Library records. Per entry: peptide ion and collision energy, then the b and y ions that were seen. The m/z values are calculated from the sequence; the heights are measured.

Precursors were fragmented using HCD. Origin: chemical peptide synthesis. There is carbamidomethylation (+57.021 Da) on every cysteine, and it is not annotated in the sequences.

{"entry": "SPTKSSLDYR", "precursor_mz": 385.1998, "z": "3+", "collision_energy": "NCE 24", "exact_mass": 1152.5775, "peaks": [[175.1190, 6, "y1"], [185.0921, 16, "b2"], [227.1082, 3, "y3^2"], [251.1370, 1, "b5^2"], [283.6503, 4, "y4^2"], [294.6530, 1, "b6^2"], [338.1823, 100, "y2"], [351.1951, 3, "b7^2"], [408.7085, 1, "b8^2"], [414.2347, 4, "b4"], [434.7298, 14, "y7^2"], [453.2092, 78, "y3"], [485.2536, 61, "y8^2"], [490.2402, 13, "b9^2"], [501.2667, 3, "b5"], [533.7800, 55, "y9^2"], [566.2933, 14, "y4"], [588.2988, 9, "b6"], [653.3253, 11, "y5"], [740.3574, 52, "y6"], [868.4523, 6, "y7"], [969.5000, 3, "y8"], [979.4731, 1, "b9"]]}

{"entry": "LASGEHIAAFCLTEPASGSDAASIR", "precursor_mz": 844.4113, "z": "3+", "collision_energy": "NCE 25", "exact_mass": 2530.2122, "peaks": [[175.1190, 4, "y1"], [185.1284, 4, "b2"], [272.1605, 1, "b3"], [288.2030, 1, "y2"], [298.1454, 1, "b6^2"], [375.2350, 6, "y3"], [425.7245, 1, "b9^2"], [432.2145, 1, "y9^2"], [446.2722, 4, "y4"], [458.2245, 1, "b5"], [467.7331, 1, "y10^2"], [499.2587, 2, "b10^2"], [516.2595, 100, "y11^2"], [579.2740, 15, "b11^2"], [580.7808, 6, "y12^2"], [595.2834, 4, "b6"], [631.3046, 1, "y13^2"], [632.3362, 6, "y6"], [635.8161, 5, "b12^2"], [686.3399, 12, "b13^2"], [687.8466, 2, "y14^2"], [708.3675, 6, "b7"], [719.3682, 7, "y7"], [750.8612, 4, "b14^2"], [767.8619, 1, "y15^2"], [776.3897, 21, "y8"], [779.4046, 7, "b8"], [799.3876, 1, "b15^2"], [834.9061, 1, "b16^2"], [850.4418, 9, "b9"], [863.4218, 22, "y9"], [934.4589, 10, "y10"], [997.5101, 14, "b10"], [1031.5116, 96, "y11"], [1157.5408, 8, "b11"], [1160.5542, 11, "y12"], [1261.6019, 7, "y13"], [1270.6249, 5, "b12"], [1371.6726, 3, "b13"], [1374.6859, 1, "y14"], [1500.7151, 11, "b14"]]}

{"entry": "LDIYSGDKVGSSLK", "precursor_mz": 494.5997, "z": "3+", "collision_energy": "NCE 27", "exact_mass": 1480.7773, "peaks": [[147.1128, 6, "y1"], [229.1183, 32, "b2"], [260.1969, 1, "y2"], [342.2024, 4, "b3"], [347.2289, 1, "y3"], [359.7265, 1, "y7^2"], [417.2400, 1, "y8^2"], [434.2609, 1, "y4"], [445.7507, 6, "y9^2"], [489.2667, 37, "y10^2"], [491.2824, 7, "y5"], [570.7984, 72, "y11^2"], [590.3508, 5, "y6"], [627.3405, 92, "y12^2"], [649.3192, 1, "b6"], [668.3432, 1, "b13^2"], [684.8539, 100, "y13^2"], [718.4457, 2, "y7"], [833.4727, 1, "y8"], [890.4942, 4, "y9"], [977.5262, 9, "y10"], [1140.5895, 3, "y11"]]}

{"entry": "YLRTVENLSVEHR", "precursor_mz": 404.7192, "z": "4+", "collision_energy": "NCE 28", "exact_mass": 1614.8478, "peaks": [[156.5926, 4, "y2^2"], [175.1190, 20, "y1"], [221.1139, 3, "y3^2"], [247.4732, 1, "y6^3"], [267.6554, 3, "b4^2"], [270.6481, 13, "y4^2"], [277.1547, 4, "b2"], [312.1779, 41, "y2"], [314.1641, 24, "y5^2"], [370.7061, 11, "y6^2"], [381.7109, 4, "b6^2"], [427.7276, 9, "y7^2"], [433.2558, 5, "b3"], [438.7323, 7, "b7^2"], [441.2205, 62, "y3"], [447.2408, 9, "y11^3"], [481.2527, 26, "b12^3"], [484.9354, 17, "y12^3"], [492.2489, 8, "y8^2"], [495.2744, 1, "b8^2"], [534.3035, 12, "b4"], [540.2889, 51, "y4"], [627.3209, 100, "y5"], [633.3719, 16, "b5"], [740.4050, 9, "y6"], [762.4145, 10, "b6"], [854.4479, 1, "y7"], [876.4574, 18, "b7"], [989.5414, 1, "b8"]]}

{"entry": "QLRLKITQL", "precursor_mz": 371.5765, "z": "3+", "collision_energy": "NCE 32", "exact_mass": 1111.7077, "peaks": [[132.1019, 74, "y1"], [242.1499, 10, "b2"], [376.7607, 7, "b6^2"], [398.2510, 10, "b3"], [427.2845, 23, "b7^2"], [474.2922, 11, "y4"], [511.3351, 100, "b4"], [639.4301, 29, "b5"], [752.5141, 9, "b6"], [853.5618, 5, "b7"]]}

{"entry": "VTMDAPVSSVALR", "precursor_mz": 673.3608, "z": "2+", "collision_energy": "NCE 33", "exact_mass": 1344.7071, "peaks": [[175.1190, 9, "y1"], [201.1234, 25, "b2"], [288.2030, 2, "y2"], [332.1638, 1, "b3"], [359.2401, 4, "y3"], [414.7505, 14, "y8^2"], [447.1908, 8, "b4"], [450.2691, 4, "y9^2"], [458.3085, 4, "y4"], [518.2279, 3, "b5"], [545.3406, 6, "y5"], [573.3028, 1, "y11^2"], [615.2807, 1, "b6"], [623.8267, 1, "y12^2"], [632.3726, 17, "y6"], [731.4410, 8, "y7"], [828.4938, 100, "y8"], [899.5309, 23, "y9"], [1014.5579, 24, "y10"], [1145.5983, 17, "y11"], [1246.6460, 3, "y12"]]}

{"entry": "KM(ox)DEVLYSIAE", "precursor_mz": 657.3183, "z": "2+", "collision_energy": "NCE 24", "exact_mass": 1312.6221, "peaks": [[148.0604, 35, "y1"], [219.0975, 100, "y2"], [332.1816, 9, "y3"], [366.6835, 3, "b6^2"], [419.2137, 14, "y4"], [448.2151, 13, "b7^2"], [491.7311, 40, "b8^2"], [520.2072, 3, "b4"], [548.2732, 9, "b9^2"], [582.2770, 10, "y5"], [583.7917, 17, "b10^2"], [619.2756, 16, "b5"], [695.3610, 5, "y6"], [732.3597, 33, "b6"], [895.4230, 36, "b7"], [982.4550, 49, "b8"], [1095.5391, 48, "b9"], [1166.5762, 14, "b10"]]}

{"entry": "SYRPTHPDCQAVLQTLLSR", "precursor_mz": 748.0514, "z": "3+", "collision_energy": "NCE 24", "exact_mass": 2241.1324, "peaks": [[175.1190, 4, "y1"], [262.1510, 6, "y2"], [371.6852, 6, "b6^2"], [375.2350, 7, "y3"], [407.2037, 7, "b3"], [415.7584, 2, "y7^2"], [477.7250, 28, "b8^2"], [488.3191, 6, "y4"], [557.7404, 11, "b9^2"], [589.3668, 17, "y5"], [605.3042, 3, "b5"], [621.7697, 29, "b10^2"], [644.8557, 3, "y11^2"], [657.2882, 56, "b11^2"], [706.8224, 69, "b12^2"], [717.4254, 29, "y6"], [742.3631, 100, "b6"], [750.8956, 73, "y13^2"], [763.3644, 30, "b13^2"], [827.3937, 13, "b14^2"], [830.5094, 47, "y7"], [877.9176, 8, "b15^2"], [918.4753, 8, "y16^2"], [929.5778, 23, "y8"], [934.4596, 33, "b16^2"], [954.4428, 3, "b8"], [991.0016, 6, "b17^2"], [1000.6149, 16, "y9"], [1034.5177, 2, "b18^2"], [1128.6736, 7, "y10"], [1288.7042, 6, "y11"], [1500.7839, 3, "y13"]]}